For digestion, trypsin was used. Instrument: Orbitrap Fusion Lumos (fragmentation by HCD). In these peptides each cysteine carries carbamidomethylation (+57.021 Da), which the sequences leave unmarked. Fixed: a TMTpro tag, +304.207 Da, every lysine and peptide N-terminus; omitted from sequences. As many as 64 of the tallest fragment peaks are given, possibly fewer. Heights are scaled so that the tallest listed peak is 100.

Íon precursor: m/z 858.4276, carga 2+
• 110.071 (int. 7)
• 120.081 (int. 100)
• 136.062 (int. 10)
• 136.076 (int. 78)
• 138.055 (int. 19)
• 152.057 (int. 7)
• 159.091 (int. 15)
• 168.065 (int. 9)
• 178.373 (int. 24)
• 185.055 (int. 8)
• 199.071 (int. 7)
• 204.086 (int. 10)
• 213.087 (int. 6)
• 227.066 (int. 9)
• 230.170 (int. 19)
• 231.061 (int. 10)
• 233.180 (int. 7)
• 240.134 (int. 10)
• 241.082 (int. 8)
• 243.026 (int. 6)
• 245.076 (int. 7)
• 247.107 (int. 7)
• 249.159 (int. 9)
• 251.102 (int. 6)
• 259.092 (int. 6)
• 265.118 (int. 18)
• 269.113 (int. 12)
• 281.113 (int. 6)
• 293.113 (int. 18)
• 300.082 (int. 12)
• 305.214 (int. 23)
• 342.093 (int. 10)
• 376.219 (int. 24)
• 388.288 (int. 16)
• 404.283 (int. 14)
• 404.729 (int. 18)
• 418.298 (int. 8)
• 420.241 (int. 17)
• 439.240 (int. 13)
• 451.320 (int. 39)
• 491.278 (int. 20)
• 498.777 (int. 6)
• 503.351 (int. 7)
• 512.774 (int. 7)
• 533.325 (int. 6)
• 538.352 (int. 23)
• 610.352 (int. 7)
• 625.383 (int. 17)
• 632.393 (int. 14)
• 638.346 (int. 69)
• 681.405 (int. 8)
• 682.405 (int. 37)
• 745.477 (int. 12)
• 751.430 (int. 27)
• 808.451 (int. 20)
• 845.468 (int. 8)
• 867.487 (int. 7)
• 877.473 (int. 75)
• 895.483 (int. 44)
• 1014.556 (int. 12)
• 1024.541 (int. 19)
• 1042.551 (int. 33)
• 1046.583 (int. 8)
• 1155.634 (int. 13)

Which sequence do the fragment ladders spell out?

The 2+ precursor at m/z 858.4276 corresponds to a neutral mass of 1714.841 Da.

b-ion ladder, read starting at the N-terminus, from a single proton (1.007):
b1 420.241: +419.234 = D with the terminal +304.21
b2 491.278: +71.037 = A
b3 638.346: +147.068 = F
b4 751.430: +113.084 = L/I
b5 808.451: +57.021 = G
b6 895.483: +87.032 = S
b7 1042.551: +147.068 = F
b8 1155.634: +113.083 = L/I
The whole peptide (MH+ - H2O) lies 542.20 above the last b ion, matching a gap, not read here

Combined: DAFLGSFL[gap 542.20]. These steps give only the mass of each gap. Leu and Ile weigh the same, so both are written L.

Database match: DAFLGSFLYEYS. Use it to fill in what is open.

Gap 542.20 -> YEYS (542.201)
Total: 1714.841 Da calculated, 1714.841 Da from the precursor.

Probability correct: 0.99
Marked peaks: {"120.08": "immonium F", "136.08": "immonium Y", "251.10": "y2-H2O", "265.12": "internal-YE-CO", "269.11": "y2", "293.11": "internal-YE", "305.21": "cleaved tag", "420.24": "b1", "491.28": "b2", "610.35": "a3", "638.35": "b3", "751.43": "b4", "808.45": "b5", "867.49": "a6", "877.47": "b6-H2O", "895.48": "b6", "1014.56": "a7", "1024.54": "b7-H2O", "1042.55": "b7", "1155.63": "b8"}